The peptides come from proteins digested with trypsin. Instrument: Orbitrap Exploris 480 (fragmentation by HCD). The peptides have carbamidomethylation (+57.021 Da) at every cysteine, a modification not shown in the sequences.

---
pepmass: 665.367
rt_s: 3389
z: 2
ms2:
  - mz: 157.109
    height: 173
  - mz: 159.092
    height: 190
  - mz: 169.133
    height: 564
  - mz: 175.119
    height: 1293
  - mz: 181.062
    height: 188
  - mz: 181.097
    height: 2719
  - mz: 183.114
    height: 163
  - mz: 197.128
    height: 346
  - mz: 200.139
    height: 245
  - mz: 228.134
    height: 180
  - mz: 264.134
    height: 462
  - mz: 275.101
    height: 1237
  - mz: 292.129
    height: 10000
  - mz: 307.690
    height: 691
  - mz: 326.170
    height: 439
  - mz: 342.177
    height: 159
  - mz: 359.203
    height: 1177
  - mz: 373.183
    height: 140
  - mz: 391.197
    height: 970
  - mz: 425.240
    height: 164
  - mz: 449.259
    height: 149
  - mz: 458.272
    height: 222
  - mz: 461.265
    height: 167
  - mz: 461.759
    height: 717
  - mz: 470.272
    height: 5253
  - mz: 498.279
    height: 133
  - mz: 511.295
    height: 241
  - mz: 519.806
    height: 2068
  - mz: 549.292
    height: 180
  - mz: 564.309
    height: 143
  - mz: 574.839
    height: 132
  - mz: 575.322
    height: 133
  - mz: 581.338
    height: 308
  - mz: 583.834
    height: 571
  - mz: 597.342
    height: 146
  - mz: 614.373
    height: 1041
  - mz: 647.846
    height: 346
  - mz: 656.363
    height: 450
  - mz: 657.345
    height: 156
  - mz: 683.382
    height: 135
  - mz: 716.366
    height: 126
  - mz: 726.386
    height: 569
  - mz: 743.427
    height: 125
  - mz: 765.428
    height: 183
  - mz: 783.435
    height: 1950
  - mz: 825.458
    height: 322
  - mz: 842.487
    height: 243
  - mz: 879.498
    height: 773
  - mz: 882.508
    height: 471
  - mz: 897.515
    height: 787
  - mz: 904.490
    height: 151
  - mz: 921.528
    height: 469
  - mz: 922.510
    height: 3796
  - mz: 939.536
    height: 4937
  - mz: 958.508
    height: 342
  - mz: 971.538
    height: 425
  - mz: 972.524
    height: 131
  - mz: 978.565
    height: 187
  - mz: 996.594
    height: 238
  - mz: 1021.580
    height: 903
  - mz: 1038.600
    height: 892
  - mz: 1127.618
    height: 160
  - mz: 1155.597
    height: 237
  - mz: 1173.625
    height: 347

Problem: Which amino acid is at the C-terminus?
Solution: Arginine, i.e. R.

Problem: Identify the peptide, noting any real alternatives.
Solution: YQVPVEVRPSR (very strong, 99%)

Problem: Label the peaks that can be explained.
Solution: y1 at 175.119, y3 at 359.203, y5 at 614.373, y5++ at 307.690, y7 at 842.487, y8 at 939.536, y8++ at 470.272, y9 at 1038.600, y9++ at 519.806, y10++ at 583.834, b2 at 292.129, b3 at 391.197, b6 at 716.366, b8 at 971.538, y1-H2O at 157.109, y3-NH3 at 342.177, y4-NH3 at 498.279, y5-NH3 at 597.342, y6-NH3 at 726.386, y7-NH3 at 825.458, y8-H2O at 921.528, y8-NH3 at 922.510, y8-H2O++ at 461.265, y8-NH3++ at 461.759, y9-NH3 at 1021.580, y9-NH3++ at 511.295, y10-NH3++ at 575.322, b2-NH3 at 275.101, b3-H2O at 373.183, a2 at 264.134, precursor-H2O++ at 656.363, int(VP-CO) at 169.133, int(VP) at 197.128, int(QV-CO) at 200.139, int(QV) at 228.134, int(PVE) at 326.170, int(VPVE) at 425.240, int(PVEVR) at 581.338

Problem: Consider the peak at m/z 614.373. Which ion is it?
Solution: It is y5 at m/z 614.373: the last 5 residues (VRPSR), charge 1+.

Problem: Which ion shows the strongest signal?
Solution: Assignment for m/z 292.129: b2, i.e. the first 2 residues (YQ), charge 1+.

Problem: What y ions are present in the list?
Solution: y1, y3, y5, y7, y8, y9 and y10.

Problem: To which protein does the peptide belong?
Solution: Small ribosomal subunit protein uS7 (rpsG, Q1LI28), residues 85 to 95.